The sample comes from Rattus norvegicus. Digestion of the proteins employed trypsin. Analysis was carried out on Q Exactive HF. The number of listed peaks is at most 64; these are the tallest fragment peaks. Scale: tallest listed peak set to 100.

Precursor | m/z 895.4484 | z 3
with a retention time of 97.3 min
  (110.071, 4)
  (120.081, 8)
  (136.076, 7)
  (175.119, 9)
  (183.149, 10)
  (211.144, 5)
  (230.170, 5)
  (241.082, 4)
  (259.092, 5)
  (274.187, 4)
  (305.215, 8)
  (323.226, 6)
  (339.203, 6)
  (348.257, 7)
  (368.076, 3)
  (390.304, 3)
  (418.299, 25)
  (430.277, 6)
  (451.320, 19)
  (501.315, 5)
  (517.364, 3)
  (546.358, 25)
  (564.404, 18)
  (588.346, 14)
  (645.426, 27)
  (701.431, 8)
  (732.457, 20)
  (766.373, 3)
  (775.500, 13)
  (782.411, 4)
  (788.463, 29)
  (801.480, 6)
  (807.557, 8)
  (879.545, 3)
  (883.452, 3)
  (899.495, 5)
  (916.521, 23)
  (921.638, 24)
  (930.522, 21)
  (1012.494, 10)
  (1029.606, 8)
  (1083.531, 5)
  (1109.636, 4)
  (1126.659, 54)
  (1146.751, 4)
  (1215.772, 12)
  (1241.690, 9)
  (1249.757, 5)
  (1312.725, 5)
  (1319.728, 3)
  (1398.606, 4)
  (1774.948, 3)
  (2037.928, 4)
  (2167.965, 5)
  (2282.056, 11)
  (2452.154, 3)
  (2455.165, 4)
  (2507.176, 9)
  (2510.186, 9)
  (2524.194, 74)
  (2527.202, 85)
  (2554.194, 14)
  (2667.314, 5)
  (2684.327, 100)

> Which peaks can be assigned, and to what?
175.12: y(1)
274.19: y(2)
430.28: y(4)
501.32: y(5)
588.35: y(6)
701.43: y(7)
788.46: y(8)
916.52: y(9)
1029.61: y(10)
1126.66: y(11)
1241.69: y(12)
1312.73: y(13)
418.30: b(1)
546.36: b(2)
645.43: b(3)
732.46: b(4)
883.45: b(5)
1012.49: b(6)
1083.53: b(7)
899.50: y(9)-NH3
1109.64: y(11)-NH3
390.30: a(1)
2684.33: p
339.20: internal-PLQ
368.08: internal-SC[Trioxidation]E
305.22: tag ion

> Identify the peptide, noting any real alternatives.
[TMTpro]-LQVSC[Trioxidation]EASSDADPLQSLSAGVVR
P(correct): 0.90
Competing matches: none close

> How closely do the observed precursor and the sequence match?
-2.3 ppm, based on a calculated m/z of 895.4505.

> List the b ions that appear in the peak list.
b1, b2, b3, b4, b5, b6 and b7.

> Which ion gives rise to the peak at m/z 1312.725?
Identity of m/z 1312.725: y(13) - the last 13 residues (ADPLQSLSAGVVR), charge 1+.